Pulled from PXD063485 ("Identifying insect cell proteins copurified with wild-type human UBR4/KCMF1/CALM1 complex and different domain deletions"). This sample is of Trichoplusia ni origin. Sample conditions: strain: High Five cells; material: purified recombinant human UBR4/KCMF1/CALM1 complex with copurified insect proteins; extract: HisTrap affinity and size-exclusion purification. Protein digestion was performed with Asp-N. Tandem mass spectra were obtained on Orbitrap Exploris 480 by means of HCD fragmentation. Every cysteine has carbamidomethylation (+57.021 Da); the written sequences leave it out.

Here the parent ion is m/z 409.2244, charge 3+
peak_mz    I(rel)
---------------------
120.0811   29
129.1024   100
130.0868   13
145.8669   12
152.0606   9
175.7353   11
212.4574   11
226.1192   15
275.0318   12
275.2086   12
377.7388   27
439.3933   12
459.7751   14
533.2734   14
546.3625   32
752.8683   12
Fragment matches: Imm-F (120.0811) | y1-H2O (129.1024) | y1-NH3 (130.0868) | b2-H2O (226.1192) | y2 (275.2086) | b5 (533.2734) | y5 (546.3625)
Assignment: DKAAFM[Oxidation]GTLKK
Match probability: 90%
Mods: oxidation on M6 | Monoisotopic mass: 1224.6536 Da | Mass error: -1.9 ppm | Intensity explained: 64% | Bond coverage: 3 of 10 | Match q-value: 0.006 | From protein: 60S ribosomal protein L3 (LOC113506956, A0A7E5WYP5) | Residues: 384-394 | Protein's organism: Trichoplusia ni | Residues the ladder does not order: D1-F5, G7-L9